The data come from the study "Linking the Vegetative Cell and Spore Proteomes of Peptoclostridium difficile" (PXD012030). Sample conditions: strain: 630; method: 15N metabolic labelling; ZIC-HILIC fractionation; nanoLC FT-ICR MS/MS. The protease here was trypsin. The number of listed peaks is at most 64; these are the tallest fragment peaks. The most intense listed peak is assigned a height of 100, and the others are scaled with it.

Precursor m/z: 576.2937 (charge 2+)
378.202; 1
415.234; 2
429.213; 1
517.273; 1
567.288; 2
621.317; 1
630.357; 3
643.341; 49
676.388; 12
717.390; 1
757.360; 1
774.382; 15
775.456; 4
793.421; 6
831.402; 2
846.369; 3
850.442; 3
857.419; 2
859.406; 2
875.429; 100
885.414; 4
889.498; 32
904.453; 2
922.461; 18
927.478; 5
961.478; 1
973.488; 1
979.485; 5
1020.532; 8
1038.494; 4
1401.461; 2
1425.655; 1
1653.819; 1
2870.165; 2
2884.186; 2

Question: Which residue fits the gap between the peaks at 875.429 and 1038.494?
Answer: Between the peaks lies a gap of 163.065, matching tyrosine (Y), for which the residue mass is 163.063.

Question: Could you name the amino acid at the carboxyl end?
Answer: Arginine, R.

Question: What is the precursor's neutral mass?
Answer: Applying (m/z − 1.00728) × 2 yields 1150.573 Da.

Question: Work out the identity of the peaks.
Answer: 378.202 b3, 429.213 y7-H2O++, 567.288 precursor-H2O++, 643.341 y5, 757.360 y6-NH3, 774.382 y6, 846.369 b7-H2O, 857.419 y7-H2O, 875.429 y7, 1038.494 y8

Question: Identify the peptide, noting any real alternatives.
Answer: LYTMPEEIR
Confidence: 0.99

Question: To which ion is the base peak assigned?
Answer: m/z 875.429 is due to y7, that is, the last 7 residues (TMPEEIR), charge 1+.

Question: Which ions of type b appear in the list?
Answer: b3.

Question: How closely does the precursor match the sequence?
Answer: The error is +3.1 ppm relative to the theoretical m/z of 576.2919.